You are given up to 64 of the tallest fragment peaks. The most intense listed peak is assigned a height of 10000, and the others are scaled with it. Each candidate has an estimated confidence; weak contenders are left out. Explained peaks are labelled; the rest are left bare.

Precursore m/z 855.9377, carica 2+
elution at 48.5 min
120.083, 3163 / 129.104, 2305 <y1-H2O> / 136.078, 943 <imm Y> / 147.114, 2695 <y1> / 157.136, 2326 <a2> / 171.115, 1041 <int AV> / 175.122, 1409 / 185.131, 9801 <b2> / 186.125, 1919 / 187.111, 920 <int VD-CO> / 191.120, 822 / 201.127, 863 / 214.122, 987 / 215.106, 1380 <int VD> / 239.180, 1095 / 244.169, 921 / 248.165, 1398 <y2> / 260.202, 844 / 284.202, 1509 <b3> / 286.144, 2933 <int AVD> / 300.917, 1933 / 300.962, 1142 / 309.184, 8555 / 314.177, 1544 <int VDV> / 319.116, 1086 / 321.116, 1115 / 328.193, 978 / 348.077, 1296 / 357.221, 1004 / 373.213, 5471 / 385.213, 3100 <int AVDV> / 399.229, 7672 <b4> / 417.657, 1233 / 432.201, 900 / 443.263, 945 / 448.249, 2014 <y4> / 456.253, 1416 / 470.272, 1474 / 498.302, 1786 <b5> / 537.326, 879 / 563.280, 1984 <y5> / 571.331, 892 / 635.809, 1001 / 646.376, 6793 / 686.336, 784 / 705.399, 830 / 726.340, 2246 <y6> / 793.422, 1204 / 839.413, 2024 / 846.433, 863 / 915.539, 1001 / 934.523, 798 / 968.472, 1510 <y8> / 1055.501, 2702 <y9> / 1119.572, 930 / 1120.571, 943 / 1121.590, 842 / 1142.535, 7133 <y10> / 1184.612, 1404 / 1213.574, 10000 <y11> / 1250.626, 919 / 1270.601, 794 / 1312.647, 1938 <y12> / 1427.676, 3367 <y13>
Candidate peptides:
* IAVDVASSELYDAETK [0.99]
Modifications: none
Theoretical neutral mass: 1709.8360 Da
Explained intensity: 54%
Bond coverage: 12 of 15
Measured neutral mass: 1709.861 Da
Termini: one end was not made by the enzyme

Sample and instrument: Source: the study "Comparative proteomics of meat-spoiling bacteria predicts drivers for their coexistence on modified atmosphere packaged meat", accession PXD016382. Sample details: material: bacterial cells; medium: meat simulation medium; time: exponential growth phase. Proteins were digested with trypsin. Acquisition details: instrument Q Exactive HF-X, fragmentation HCD.